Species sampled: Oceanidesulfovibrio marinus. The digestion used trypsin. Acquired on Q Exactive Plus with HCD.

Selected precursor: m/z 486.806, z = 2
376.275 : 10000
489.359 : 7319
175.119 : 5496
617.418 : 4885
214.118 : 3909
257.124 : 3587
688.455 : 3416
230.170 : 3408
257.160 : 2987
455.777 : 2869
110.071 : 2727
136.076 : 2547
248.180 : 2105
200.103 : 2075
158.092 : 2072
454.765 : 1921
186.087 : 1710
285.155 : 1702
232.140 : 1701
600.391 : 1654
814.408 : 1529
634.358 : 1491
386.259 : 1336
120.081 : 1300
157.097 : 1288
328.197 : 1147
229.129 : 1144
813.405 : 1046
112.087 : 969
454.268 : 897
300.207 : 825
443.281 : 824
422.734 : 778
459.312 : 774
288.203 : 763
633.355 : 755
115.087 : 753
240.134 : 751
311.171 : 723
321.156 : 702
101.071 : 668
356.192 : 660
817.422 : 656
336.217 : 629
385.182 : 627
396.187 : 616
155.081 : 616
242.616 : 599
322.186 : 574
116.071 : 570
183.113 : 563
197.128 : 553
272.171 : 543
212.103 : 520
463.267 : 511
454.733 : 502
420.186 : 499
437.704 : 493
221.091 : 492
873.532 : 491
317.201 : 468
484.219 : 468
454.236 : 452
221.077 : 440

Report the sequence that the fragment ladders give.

The precursor at m/z 486.806, charge 2+, has a neutral mass of 971.597 Da.

y series, reading in from the C-terminus, initial value water plus a proton (19.018):
y1 376.275: +357.257 = K(+229.16)
y2 489.359: +113.084 = L/I
y3 617.418: +128.059 = Q
y4 688.455: +71.037 = A
y(n) 873.532: +185.077 = a gap consistent with A + N, or G + Q
How far from the last y ion to MH+? 99.07 = V

From the N-terminus, the b series, with one proton (1.007) as its origin:
b(n) 157.097: +156.090 = a gap consistent with R, or G + V
b(n) 214.118: +57.021 = G
b(n) 285.155: +71.037 = A
b(n) 356.192: +71.037 = A
(MH+ - H2O) less the final b ion: 598.40 = a gap, left open

The complement of y 873.532 lies 57.02 from b 157.097: G

Spectrum assigned to VGGAAQIK(tmt) (calc. 971.597 Da). The masses do not tell L from I, so that choice is not read from the ladders.

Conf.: very high, 99%
Labelled peaks: 101.071 [Imm-Q] | 157.097 [b2] | 186.087 [int GGA] | 200.103 [int GAA] | 214.118 [b3] | 230.170 [tag ion] | 257.124 [int GGAA] | 257.160 [a4] | 285.155 [b4] | 328.197 [a5] | 336.217 [y4-NH3²⁺] | 356.192 [b5] | 376.275 [y1] | 489.359 [y2] | 600.391 [y3-NH3] | 617.418 [y3] | 688.455 [y4] | 873.532 [y7]